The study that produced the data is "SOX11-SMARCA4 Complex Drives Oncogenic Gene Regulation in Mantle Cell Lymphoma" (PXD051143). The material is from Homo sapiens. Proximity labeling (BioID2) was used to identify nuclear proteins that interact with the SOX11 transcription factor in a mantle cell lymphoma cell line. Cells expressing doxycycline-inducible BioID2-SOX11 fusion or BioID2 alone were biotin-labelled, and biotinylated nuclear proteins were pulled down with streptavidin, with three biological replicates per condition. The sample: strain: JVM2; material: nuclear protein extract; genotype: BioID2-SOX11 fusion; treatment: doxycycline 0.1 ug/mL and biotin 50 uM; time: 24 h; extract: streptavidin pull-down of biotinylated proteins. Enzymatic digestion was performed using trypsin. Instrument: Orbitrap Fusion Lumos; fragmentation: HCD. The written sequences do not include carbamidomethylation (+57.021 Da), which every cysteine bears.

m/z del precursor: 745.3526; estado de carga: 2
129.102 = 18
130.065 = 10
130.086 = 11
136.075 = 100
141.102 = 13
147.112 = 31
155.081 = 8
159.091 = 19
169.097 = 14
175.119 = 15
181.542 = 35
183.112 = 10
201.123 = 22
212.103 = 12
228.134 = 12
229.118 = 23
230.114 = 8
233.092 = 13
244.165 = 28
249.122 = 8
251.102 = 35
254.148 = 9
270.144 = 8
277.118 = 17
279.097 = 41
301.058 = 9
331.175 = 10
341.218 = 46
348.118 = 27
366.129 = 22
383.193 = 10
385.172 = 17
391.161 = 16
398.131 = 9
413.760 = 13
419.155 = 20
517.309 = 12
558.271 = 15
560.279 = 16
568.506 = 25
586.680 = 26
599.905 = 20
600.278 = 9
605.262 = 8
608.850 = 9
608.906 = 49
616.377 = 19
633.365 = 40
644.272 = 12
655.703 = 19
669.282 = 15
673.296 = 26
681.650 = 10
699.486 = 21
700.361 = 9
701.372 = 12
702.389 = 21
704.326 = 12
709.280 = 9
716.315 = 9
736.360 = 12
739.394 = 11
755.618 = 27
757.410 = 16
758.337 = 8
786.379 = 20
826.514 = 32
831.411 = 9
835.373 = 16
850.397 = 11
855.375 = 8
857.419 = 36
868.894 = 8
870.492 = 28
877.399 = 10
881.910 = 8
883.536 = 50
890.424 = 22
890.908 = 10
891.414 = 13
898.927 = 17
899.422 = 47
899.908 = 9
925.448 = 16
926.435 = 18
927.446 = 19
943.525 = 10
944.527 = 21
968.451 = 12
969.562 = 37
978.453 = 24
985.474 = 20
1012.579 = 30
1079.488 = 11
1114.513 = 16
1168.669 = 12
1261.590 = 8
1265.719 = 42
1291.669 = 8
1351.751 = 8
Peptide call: DLFEQALDGCPPK
Confidence: 0.99
Chemical formula: C65H100N16O22S | Share of listed intensity explained: 18% | Backbone bonds with an ion: 10 of 12 | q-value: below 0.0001 | From protein: Pre-mRNA-splicing factor SYF1 (XAB2, Q9HCS7) | Order not fixed by the main ion series: D1-L2, G9-C10
Fragment assignments:
m/z 129.10: y1-H2O
m/z 130.09: y1-NH3
m/z 147.11: y1
m/z 201.12: a2
m/z 229.12: b2
m/z 244.17: y2
m/z 341.22: y3
m/z 558.27: y5
m/z 673.30: y6
m/z 704.33: b6
m/z 786.38: y7
m/z 857.42: y8
m/z 968.45: y9-NH3
m/z 985.47: y9
m/z 1114.51: y10
m/z 1261.59: y11